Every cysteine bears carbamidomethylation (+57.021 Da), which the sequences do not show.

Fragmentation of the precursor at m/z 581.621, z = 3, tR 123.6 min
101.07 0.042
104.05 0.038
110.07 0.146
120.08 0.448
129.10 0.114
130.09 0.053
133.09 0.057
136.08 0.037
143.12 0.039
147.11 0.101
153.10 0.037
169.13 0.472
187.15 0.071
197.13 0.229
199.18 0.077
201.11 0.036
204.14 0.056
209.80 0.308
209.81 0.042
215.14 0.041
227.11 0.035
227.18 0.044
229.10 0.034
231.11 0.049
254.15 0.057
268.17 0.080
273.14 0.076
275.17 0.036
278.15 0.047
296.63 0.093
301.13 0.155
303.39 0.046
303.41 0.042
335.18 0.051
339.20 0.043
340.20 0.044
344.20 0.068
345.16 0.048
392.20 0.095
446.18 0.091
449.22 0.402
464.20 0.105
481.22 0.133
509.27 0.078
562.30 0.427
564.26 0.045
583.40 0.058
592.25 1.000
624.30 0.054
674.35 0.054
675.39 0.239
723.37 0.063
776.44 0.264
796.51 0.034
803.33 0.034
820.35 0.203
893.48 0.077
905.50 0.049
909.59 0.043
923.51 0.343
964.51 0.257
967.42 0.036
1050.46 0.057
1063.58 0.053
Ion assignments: y1 (147.11), y2 (278.15), y3 (335.18), y4 (392.20), y5 (449.22), y6 (562.30), y7 (675.39), y8 (776.44), y9 (923.51), b2 (301.13), b3 (464.20), b4 (592.25), b4^2 (296.63), b5^2 (345.16), b6 (820.35), b7 (967.42), y1-18 (129.10), y1-17 (130.09), y9-18 (905.50), b3-18 (446.18), b6-17 (803.33), b8-18 (1050.46), a2 (273.14), a4 (564.26), internal-TL-28 (187.15), internal-TL-18 (197.13), internal-LI-28 (199.18), internal-PM-28 (201.11), internal-TL (215.14), internal-LI (227.18), internal-PM (229.10), Q immonium (101.07), M immonium (104.05), H immonium (110.07), F immonium (120.08), Y immonium (136.08)
ID: HYYQPMFTLIGGGMK
Reliability: 0.99
Other candidates: none in contention
Chemical formula: C81H119N19O20S2
Theoretical neutral mass: 1741.8320 Da
Share of listed intensity explained: 69%
Cleavages seen: 13 of 14
Protein: Sulfide:quinone oxidoreductase, mitochondrial (Sqor, Q9VZF6)
Residues: 80-94
Taxon: Drosophila melanogaster
Observed mass: 1741.841 Da
Order not shown by the fragments: H1-Y2

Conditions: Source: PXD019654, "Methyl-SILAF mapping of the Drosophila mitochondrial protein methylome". The sample derives from Drosophila melanogaster. Proteins were cut into peptides with trypsin. The method of fragmentation was HCD.